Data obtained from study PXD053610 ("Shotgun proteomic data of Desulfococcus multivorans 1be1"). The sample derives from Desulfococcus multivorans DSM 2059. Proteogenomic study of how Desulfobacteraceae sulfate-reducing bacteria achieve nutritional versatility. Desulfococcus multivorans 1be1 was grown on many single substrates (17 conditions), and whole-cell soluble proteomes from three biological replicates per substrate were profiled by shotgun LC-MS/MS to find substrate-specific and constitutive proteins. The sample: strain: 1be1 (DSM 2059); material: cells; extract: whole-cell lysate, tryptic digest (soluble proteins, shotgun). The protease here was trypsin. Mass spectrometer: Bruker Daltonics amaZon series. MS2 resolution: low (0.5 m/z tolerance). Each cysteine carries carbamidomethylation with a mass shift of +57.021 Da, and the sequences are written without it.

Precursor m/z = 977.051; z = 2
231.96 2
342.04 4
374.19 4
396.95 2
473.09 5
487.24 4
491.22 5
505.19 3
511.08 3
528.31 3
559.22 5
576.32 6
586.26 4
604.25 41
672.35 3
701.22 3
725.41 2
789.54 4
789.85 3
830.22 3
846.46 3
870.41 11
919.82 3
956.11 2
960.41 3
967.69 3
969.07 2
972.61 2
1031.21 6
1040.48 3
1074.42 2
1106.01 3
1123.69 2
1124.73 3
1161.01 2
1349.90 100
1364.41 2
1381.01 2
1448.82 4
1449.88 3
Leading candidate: MMIEVPEPIITGALLLGR, probability 90%
Modified residues: none
Theoretical neutral mass: 1952.0839 Da
Cleavages seen: 7 of 17
Protein: Ion-translocating oxidoreductase complex subunit C (rnfC, S7TC88)
Organism: Desulfococcus multivorans
Neutral mass: 1952.087 Da
Marked peaks:
231.96 2 y2
342.04 4 ?
374.19 4 ?
396.95 2 ?
473.09 5 ?
487.24 4 b4-18
491.22 5 ?
505.19 3 b4
511.08 3 ?
528.31 3 ?
559.22 5 ?
576.32 6 a5
586.26 4 b5-18
604.25 41 b5
672.35 3 ?
701.22 3 b6
725.41 2 ?
789.54 4 y15(2+)
789.85 3 ?
830.22 3 b7
846.46 3 ?
870.41 11 ?
919.82 3 ?
956.11 2 ?
960.41 3 ?
967.69 3 ?
969.07 2 ?
972.61 2 ?
1031.21 6 ?
1040.48 3 b9
1074.42 2 ?
1106.01 3 ?
1123.69 2 y11
1124.73 3 ?
1161.01 2 ?
1349.90 100 y13
1364.41 2 ?
1381.01 2 ?
1448.82 4 y14
1449.88 3 y14+i